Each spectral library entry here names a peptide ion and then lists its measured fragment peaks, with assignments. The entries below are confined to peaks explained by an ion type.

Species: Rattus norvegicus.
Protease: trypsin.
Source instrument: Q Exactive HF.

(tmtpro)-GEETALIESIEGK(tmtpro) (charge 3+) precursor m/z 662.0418
- 169.061=36 [internal-EG-H2O]
- 173.128=71 [internal-SI-CO]
- 187.071=60 [internal-EG]
- 201.123=52 [internal-SI]
- 215.139=37 [internal-IE-CO]
- 243.134=58 [internal-IE]
- 305.214=107 [intact tag]
- 451.320=329 [y1]
- 508.341=476 [y2]
- 619.373=89 [y3-H2O]
- 620.321=61 [b3]
- 637.384=478 [y3]
- 703.358=208 [b4-H2O]
- 721.369=234 [b4]
- 750.468=82 [y4]
- 764.412=46 [a5]
- 774.395=236 [b5-H2O]
- 792.406=1000 [b5]
- 837.504=115 [y5]
- 877.496=42 [a6]
- 905.490=941 [b6]
- 966.543=69 [y6]
- 1018.575=107 [b7]
- 1147.615=43 [b8]
- 1216.638=144 [b9-H2O]
Estimated confidence: almost certain

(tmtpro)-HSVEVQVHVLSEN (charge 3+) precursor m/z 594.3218
- 110.071=1000 [imm H]
- 189.087=58 [internal-SE-CO]
- 201.123=43 [internal-LS]
- 209.140=98 [internal-VH-CO]
- 217.082=78 [internal-SE]
- 221.640=249 [b1(2+)]
- 237.135=121 [internal-VH]
- 244.093=91 [y2-H2O]
- 305.214=108 [intact tag]
- 336.203=58 [internal-VHV]
- 357.177=40 [internal-EVQ]
- 365.193=49 [internal-QVH]
- 414.278=69 [a1]
- 442.273=280 [b1]
- 464.262=78 [internal-VQVH]
- 501.310=120 [a2]
- 511.295=337 [b2-H2O]
- 529.305=284 [b2]
- 600.379=184 [a3]
- 610.364=93 [b3-H2O]
- 628.374=181 [b3]
- 698.347=49 [y6]
- 729.421=69 [a4]
- 739.405=36 [b4-H2O]
- 757.416=539 [b4]
- 828.491=57 [a5]
- 856.485=346 [b5]
- 956.550=110 [a6]
- 966.533=115 [b6-H2O]
- 984.543=912 [b6]
- 1065.596=48 [b7-H2O]
- 1083.612=643 [b7]
- 1192.676=264 [a8]
- 1202.657=95 [b8-H2O]
- 1220.670=534 [b8]
- 1291.742=68 [a9]
- 1319.739=159 [b9]
- 1432.825=45 [b10]
- 1501.844=80 [b11-H2O]
Estimated confidence: almost certain

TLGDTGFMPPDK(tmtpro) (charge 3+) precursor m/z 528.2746
- 120.081=471 [imm F]
- 187.144=228 [a2]
- 215.139=70 [b2]
- 217.082=34 [internal-DT]
- 274.103=31 [internal-GDT]
- 305.214=84 [intact tag]
- 306.145=65 [internal-TGF]
- 387.187=40 [b4]
- 451.320=479 [y1]
- 545.254=38 [b6]
- 566.347=266 [y2]
- 663.400=1000 [y3]
- 664.331=29 [a7]
- 674.314=81 [b7-H2O]
- 692.323=54 [b7]
- 760.452=957 [y4]
Estimated confidence: almost certain